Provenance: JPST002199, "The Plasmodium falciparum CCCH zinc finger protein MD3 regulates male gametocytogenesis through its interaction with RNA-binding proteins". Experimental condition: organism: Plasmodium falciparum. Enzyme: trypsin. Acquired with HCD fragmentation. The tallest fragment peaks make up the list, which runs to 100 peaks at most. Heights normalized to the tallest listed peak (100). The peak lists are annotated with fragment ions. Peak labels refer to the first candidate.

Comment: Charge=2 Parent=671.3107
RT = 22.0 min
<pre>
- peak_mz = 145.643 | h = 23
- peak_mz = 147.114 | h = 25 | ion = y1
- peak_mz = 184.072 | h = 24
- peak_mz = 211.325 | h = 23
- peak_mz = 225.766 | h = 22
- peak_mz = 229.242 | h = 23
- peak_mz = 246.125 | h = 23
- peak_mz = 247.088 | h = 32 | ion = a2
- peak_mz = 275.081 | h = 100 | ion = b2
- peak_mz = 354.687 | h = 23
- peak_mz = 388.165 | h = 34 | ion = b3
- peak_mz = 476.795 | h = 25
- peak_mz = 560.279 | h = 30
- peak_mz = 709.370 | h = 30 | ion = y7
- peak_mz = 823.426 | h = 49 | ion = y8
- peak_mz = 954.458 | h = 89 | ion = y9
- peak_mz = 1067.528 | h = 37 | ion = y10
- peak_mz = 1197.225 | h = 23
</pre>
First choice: NC[+57.0215]IMNSTSSSLK
Certainty: 0.90
Monoisotopic mass: 1340.6064 Da
Bond coverage: 5 of 11
Order not shown by the fragments: N1-C2, S6-L11